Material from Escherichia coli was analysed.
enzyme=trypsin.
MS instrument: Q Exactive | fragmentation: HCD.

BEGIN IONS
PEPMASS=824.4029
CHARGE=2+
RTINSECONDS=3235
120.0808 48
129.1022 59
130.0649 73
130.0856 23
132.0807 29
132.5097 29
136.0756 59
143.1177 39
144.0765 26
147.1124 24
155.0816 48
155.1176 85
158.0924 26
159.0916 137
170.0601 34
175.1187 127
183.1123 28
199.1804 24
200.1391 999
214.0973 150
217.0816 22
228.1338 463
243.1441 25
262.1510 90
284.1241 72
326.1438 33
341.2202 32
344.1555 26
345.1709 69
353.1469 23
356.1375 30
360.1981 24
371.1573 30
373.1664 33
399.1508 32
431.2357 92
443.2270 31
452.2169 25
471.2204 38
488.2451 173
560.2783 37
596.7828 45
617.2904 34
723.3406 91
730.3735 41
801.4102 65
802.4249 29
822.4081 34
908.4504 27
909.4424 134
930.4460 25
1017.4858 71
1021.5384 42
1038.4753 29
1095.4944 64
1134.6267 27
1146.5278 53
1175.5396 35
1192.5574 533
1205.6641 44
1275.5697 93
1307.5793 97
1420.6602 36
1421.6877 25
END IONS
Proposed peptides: {"[+57.0215]-GLIDPGESVYEAANR": "70%", "other": "30%"}
Precursor neutral mass: 1646.791 Da
Assignments: 136.08 immonium Y, 155.08 internal PG, 158.09 y1-NH3, 175.12 y1, 200.14 a2, 217.08 internal ES, 228.13 b2, 284.12 internal PGE, 341.22 b3, 360.20 y3, 371.16 internal PGES, 399.15 internal DPGE, 431.24 y4, 560.28 y5, 596.78 y11(2+), 723.34 y6, 822.41 y7, 909.44 y8, 1038.48 y9, 1095.49 y10, 1175.54 y11-NH3, 1192.56 y11, 1307.58 y12, 1420.66 y13